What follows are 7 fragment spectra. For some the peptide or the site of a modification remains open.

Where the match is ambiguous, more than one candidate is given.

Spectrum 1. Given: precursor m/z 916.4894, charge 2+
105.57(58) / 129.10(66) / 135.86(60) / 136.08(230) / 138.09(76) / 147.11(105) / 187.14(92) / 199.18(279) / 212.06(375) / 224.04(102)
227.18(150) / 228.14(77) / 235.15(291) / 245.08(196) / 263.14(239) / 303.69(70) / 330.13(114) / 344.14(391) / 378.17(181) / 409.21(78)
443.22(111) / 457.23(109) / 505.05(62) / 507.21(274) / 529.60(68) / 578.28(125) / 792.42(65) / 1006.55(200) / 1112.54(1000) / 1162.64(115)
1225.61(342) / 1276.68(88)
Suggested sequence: IIDDVNGVTLASASTLDK, highly likely, 90%
Modifications: none
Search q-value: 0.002
Residues the ladder does not order: G7-V8, T9-L10, A11-D17
Peak identities:
105.57(58) (?) / 129.10(66) (y1-H2O) / 135.86(60) (?) / 136.08(230) (?) / 138.09(76) (?) / 147.11(105) (y1) / 187.14(92) (?) / 199.18(279) (a2) / 212.06(375) (?) / 224.04(102) (?)
227.18(150) (b2) / 228.14(77) (?) / 235.15(291) (?) / 245.08(196) (?) / 263.14(239) (?) / 303.69(70) (?) / 330.13(114) (?) / 344.14(391) (?) / 378.17(181) (?) / 409.21(78) (?)
443.22(111) (?) / 457.23(109) (b4) / 505.05(62) (?) / 507.21(274) (?) / 529.60(68) (?) / 578.28(125) (?) / 792.42(65) (y8) / 1006.55(200) (y10) / 1112.54(1000) (?) / 1162.64(115) (y12)
1225.61(342) (?) / 1276.68(88) (y13)

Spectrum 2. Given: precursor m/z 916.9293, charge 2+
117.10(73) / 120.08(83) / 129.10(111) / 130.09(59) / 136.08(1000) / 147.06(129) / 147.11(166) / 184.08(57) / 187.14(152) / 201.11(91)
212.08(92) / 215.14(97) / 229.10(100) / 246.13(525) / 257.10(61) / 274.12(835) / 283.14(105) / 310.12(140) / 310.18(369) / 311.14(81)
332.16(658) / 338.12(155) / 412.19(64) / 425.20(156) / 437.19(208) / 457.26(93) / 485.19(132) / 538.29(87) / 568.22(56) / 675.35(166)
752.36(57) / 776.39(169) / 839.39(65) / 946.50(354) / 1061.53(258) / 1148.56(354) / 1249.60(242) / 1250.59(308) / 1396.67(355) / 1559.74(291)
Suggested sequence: VC[+71.0371]YFTSN[+0.9840]GITHIDYK, highly likely, 90%
Peak identities:
117.10(73) (?) / 120.08(83) (immonium F) / 129.10(111) (y1-H2O) / 130.09(59) (y1-NH3) / 136.08(1000) (immonium Y) / 147.06(129) (?) / 147.11(166) (y1) / 184.08(57) (?) / 187.14(152) (internal-IT-CO) / 201.11(91) (?)
212.08(92) (?) / 215.14(97) (internal-IT) / 229.10(100) (?) / 246.13(525) (a2) / 257.10(61) (?) / 274.12(835) (b2) / 283.14(105) (internal-YF-CO) / 310.12(140) (internal-C[+71.0371]Y-CO) / 310.18(369) (y2) / 311.14(81) (internal-YF)
332.16(658) (?) / 338.12(155) (internal-C[+71.0371]Y) / 412.19(64) (?) / 425.20(156) (y3) / 437.19(208) (b3) / 457.26(93) (?) / 485.19(132) (internal-C[+71.0371]YF) / 538.29(87) (y4) / 568.22(56) (?) / 675.35(166) (y5)
752.36(57) (?) / 776.39(169) (y6) / 839.39(65) (?) / 946.50(354) (y8) / 1061.53(258) (y9) / 1148.56(354) (y10) / 1249.60(242) (y11) / 1250.59(308) (?) / 1396.67(355) (y12) / 1559.74(291) (y13)

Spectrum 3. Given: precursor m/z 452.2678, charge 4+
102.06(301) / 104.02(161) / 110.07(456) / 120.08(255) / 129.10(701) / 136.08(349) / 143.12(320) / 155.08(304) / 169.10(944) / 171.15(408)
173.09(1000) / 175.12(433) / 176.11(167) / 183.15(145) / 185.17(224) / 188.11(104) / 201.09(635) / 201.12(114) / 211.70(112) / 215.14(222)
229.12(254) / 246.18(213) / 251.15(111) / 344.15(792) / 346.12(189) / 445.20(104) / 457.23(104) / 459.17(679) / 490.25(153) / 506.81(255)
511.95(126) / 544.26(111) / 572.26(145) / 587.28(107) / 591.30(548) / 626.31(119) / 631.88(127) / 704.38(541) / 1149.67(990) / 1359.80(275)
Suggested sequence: VVFTPLHGTANKPVR(me)R, less likely, 35% or anything else, more likely than not, 65%
Peak identities:
102.06(301) (?) / 104.02(161) (?) / 110.07(456) (immonium H) / 120.08(255) (immonium F) / 129.10(701) (?) / 136.08(349) (?) / 143.12(320) (?) / 155.08(304) (?) / 169.10(944) (?) / 171.15(408) (a2)
173.09(1000) (?) / 175.12(433) (y1) / 176.11(167) (?) / 183.15(145) (?) / 185.17(224) (?) / 188.11(104) (?) / 201.09(635) (?) / 201.12(114) (?) / 211.70(112) (?) / 215.14(222) (?)
229.12(254) (?) / 246.18(213) (?) / 251.15(111) (?) / 344.15(792) (?) / 346.12(189) (?) / 445.20(104) (?) / 457.23(104) (?) / 459.17(679) (?) / 490.25(153) (?) / 506.81(255) (y9++)
511.95(126) (?) / 544.26(111) (?) / 572.26(145) (?) / 587.28(107) (?) / 591.30(548) (?) / 626.31(119) (?) / 631.88(127) (y11++) / 704.38(541) (?) / 1149.67(990) (y10) / 1359.80(275) (y12)

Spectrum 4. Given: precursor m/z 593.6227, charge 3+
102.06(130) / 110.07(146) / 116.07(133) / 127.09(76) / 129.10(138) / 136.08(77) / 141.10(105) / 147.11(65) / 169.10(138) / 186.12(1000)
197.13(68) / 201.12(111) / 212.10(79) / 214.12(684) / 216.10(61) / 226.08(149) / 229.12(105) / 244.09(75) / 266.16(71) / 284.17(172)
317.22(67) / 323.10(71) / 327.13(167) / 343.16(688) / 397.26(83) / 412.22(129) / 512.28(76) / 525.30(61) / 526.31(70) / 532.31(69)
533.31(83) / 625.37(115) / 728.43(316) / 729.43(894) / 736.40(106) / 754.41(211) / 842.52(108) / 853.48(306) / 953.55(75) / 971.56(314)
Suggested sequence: ENNPNDE(me)VVELDLHK, about even, 55% or ENNPND(me)EVVELDLHK, less likely, 30% or anything else, less likely, 15%
Peak identities (best match):
102.06(130) (a1) / 110.07(146) (immonium H) / 116.07(133) (?) / 127.09(76) (?) / 129.10(138) (y1-H2O) / 136.08(77) (?) / 141.10(105) (?) / 147.11(65) (y1) / 169.10(138) (?) / 186.12(1000) (?)
197.13(68) (?) / 201.12(111) (?) / 212.10(79) (?) / 214.12(684) (?) / 216.10(61) (a2) / 226.08(149) (b2-H2O) / 229.12(105) (?) / 244.09(75) (b2) / 266.16(71) (y2-H2O) / 284.17(172) (y2)
317.22(67) (?) / 323.10(71) (?) / 327.13(167) (internal-PND) / 343.16(688) (?) / 397.26(83) (y3) / 412.22(129) (?) / 512.28(76) (y4) / 525.30(61) (?) / 526.31(70) (?) / 532.31(69) (?)
533.31(83) (?) / 625.37(115) (y5) / 728.43(316) (?) / 729.43(894) (?) / 736.40(106) (y6-H2O) / 754.41(211) (y6) / 842.52(108) (?) / 853.48(306) (y7) / 953.55(75) (?) / 971.56(314) (?)

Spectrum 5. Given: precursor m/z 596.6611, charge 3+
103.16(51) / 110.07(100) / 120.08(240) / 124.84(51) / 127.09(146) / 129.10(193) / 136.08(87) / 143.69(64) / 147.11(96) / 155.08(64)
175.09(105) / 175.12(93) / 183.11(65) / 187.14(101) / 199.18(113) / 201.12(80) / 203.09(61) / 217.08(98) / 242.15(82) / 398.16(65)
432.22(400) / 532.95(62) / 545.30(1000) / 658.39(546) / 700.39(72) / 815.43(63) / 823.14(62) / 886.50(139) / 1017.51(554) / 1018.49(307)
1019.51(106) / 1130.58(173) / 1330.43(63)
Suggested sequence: AMLRDLTTDLIINE(me)R, highly likely, 85% or anything else, less likely, 15%
Modifications: methylation on E14
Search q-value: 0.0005
Residues the ladder does not order: A1-M2, L3-L6, N13-E14
Peak identities:
103.16(51) (?) / 110.07(100) (?) / 120.08(240) (?) / 124.84(51) (?) / 127.09(146) (?) / 129.10(193) (?) / 136.08(87) (?) / 143.69(64) (?) / 147.11(96) (?) / 155.08(64) (?)
175.09(105) (a2) / 175.12(93) (y1) / 183.11(65) (?) / 187.14(101) (?) / 199.18(113) (?) / 201.12(80) (?) / 203.09(61) (b2) / 217.08(98) (internal-TD) / 242.15(82) (?) / 398.16(65) (?)
432.22(400) (y3) / 532.95(62) (?) / 545.30(1000) (y4) / 658.39(546) (y5) / 700.39(72) (b6) / 815.43(63) (?) / 823.14(62) (?) / 886.50(139) (y7) / 1017.51(554) (b9) / 1018.49(307) (?)
1019.51(106) (?) / 1130.58(173) (b10) / 1330.43(63) (?)

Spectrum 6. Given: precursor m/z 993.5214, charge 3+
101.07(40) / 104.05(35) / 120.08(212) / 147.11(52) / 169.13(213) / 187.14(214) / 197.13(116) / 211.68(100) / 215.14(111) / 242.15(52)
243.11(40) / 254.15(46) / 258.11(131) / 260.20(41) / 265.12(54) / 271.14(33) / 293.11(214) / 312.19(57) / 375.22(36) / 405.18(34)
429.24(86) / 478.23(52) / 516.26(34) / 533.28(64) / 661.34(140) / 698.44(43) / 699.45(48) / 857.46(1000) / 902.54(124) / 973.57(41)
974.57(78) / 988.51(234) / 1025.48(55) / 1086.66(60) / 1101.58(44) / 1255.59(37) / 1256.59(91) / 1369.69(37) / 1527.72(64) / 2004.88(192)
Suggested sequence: NGVGN(deam)SILIKVNQIGTLTETFDAIEMAK picked at isotope +1, less likely, 25% or NGVGNSILIKVN(deam)QIGTLTETFDAIEMAK picked at isotope +1, less likely, 25% or NGVGNSILIKVNQ(deam)IGTLTETFDAIEMAK picked at isotope +1, less likely, 5% or anything else, about even, 45%
Peak identities (best match):
101.07(40) (immonium Q) / 104.05(35) (immonium M) / 120.08(212) (immonium F) / 147.11(52) (y1) / 169.13(213) (?) / 187.14(214) (?) / 197.13(116) (?) / 211.68(100) (?) / 215.14(111) (?) / 242.15(52) (?)
243.11(40) (?) / 254.15(46) (?) / 258.11(131) (?) / 260.20(41) (?) / 265.12(54) (?) / 271.14(33) (b3) / 293.11(214) (?) / 312.19(57) (?) / 375.22(36) (?) / 405.18(34) (?)
429.24(86) (?) / 478.23(52) (y4) / 516.26(34) (?) / 533.28(64) (?) / 661.34(140) (?) / 698.44(43) (?) / 699.45(48) (?) / 857.46(1000) (?) / 902.54(124) (?) / 973.57(41) (?)
974.57(78) (?) / 988.51(234) (?) / 1025.48(55) (?) / 1086.66(60) (?) / 1101.58(44) (?) / 1255.59(37) (y11) / 1256.59(91) (?) / 1369.69(37) (?) / 1527.72(64) (?) / 2004.88(192) (?)

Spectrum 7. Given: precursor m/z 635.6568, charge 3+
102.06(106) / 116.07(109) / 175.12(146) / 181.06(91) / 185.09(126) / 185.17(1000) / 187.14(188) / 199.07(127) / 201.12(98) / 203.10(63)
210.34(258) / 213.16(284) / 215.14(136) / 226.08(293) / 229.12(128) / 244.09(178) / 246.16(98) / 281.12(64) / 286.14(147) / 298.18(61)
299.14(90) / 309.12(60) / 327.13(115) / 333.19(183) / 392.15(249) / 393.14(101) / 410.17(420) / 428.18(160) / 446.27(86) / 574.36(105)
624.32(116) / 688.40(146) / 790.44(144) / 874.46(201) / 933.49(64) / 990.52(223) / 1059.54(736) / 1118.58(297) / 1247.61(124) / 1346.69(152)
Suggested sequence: ENTTIVEGAGE(me)TDKISAR, highly likely, 90%
Modifications: methylation on E11
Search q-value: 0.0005
Residues the ladder does not order: E1-N2, T3-I5, G8-A9, T12-D13
Peak identities:
102.06(106) (a1) / 116.07(109) (?) / 175.12(146) (y1) / 181.06(91) (?) / 185.09(126) (?) / 185.17(1000) (?) / 187.14(188) (?) / 199.07(127) (?) / 201.12(98) (?) / 203.10(63) (?)
210.34(258) (?) / 213.16(284) (?) / 215.14(136) (?) / 226.08(293) (b2-H2O) / 229.12(128) (?) / 244.09(178) (b2) / 246.16(98) (y2) / 281.12(64) (?) / 286.14(147) (internal-VEG) / 298.18(61) (?)
299.14(90) (?) / 309.12(60) (?) / 327.13(115) (b3-H2O) / 333.19(183) (y3) / 392.15(249) (?) / 393.14(101) (?) / 410.17(420) (?) / 428.18(160) (b4-H2O) / 446.27(86) (y4) / 574.36(105) (y5)
624.32(116) (y12++) / 688.40(146) (?) / 790.44(144) (y7) / 874.46(201) (?) / 933.49(64) (y8) / 990.52(223) (y9) / 1059.54(736) (?) / 1118.58(297) (y11) / 1247.61(124) (y12) / 1346.69(152) (y13)

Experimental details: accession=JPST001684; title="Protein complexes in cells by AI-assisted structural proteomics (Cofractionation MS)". The sample comes from Bacillus subtilis subsp. subtilis str. 168. Enzyme used for proteolysis: trypsin. The data come from Q Exactive.